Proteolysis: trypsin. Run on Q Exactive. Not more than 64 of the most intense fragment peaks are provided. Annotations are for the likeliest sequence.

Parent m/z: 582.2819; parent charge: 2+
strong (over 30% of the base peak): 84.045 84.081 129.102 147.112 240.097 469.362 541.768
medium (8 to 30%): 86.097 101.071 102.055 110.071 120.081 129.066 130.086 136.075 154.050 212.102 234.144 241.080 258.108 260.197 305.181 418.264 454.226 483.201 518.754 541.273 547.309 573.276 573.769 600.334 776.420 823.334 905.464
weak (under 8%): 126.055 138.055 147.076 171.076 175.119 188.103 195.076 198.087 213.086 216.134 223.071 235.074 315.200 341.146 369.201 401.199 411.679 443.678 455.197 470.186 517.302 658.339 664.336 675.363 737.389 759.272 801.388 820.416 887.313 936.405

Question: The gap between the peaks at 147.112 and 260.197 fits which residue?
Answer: gap=113.085; residue=leucine or isoleucine (L/I); residue mass=113.084

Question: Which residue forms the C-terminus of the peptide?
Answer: Lysine, i.e. K.

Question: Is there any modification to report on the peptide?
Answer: Yes. To be listed: oxidation on M5.

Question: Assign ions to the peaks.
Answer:
147.112: y1
260.197: y2
517.302: y4
664.336: y5
801.388: y6
401.199: y6++
129.102: y1-H2O
130.086: y1-NH3
600.334: y5-CH4SO
737.389: y6-CH4SO
369.201: y6-CH4SO++
198.087: b2-H2O
483.201: b4-NH3
759.272: b6-NH3
443.678: b7-H2O++
101.071: a1
188.103: a2
573.276: precursor-H2O++
573.769: precursor-NH3++
84.045: immonium E-H2O
84.081: immonium K-NH3
86.097: immonium L/I
102.055: immonium E
110.071: immonium H
120.081: immonium F

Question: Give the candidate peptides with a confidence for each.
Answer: QSFHM[Oxidation]EQLK (good)
Probably co-isolated: EQETQELASK [z=2] - y2 234.144, b2 258.108, y3 305.181, y4 418.264, y5 547.309, y6 675.363